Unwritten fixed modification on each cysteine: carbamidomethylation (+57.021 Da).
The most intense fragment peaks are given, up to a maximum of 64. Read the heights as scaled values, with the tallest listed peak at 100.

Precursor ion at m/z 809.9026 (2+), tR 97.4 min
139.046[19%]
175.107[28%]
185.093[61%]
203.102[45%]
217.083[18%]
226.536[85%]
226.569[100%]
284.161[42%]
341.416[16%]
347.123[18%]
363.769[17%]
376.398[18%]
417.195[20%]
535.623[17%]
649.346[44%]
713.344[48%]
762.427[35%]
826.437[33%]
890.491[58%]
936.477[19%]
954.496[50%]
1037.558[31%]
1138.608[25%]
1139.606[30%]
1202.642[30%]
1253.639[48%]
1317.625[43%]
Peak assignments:
185.093	b2-H2O
890.491	y7-CH4SO
954.496	y7
713.344	y5
203.102	b2
649.346	y5-CH4SO
1317.625	y10
284.161	b3-H2O
762.427	y6-CH4SO
1037.558	y8-CH4SO
1139.606	y9-CH4SO 13C
175.107	a2
1138.608	y9-CH4SO
417.195	b4
ID: TTVDTFQIFLM(ox)MR (55%) or TTVDTFQIFLMM(ox)R (40%)

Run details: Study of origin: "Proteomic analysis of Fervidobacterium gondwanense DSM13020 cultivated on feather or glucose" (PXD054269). This sample is of Fervidobacterium gondwanense DSM 13020 origin. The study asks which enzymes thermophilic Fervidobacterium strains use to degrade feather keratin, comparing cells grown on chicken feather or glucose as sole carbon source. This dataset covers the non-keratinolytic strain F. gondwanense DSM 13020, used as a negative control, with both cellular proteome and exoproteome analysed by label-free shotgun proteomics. Recorded for this sample: strain: DSM 13020; genome: CP126501. Proteins were cut into peptides with trypsin. Instrument | Orbitrap Exploris 480.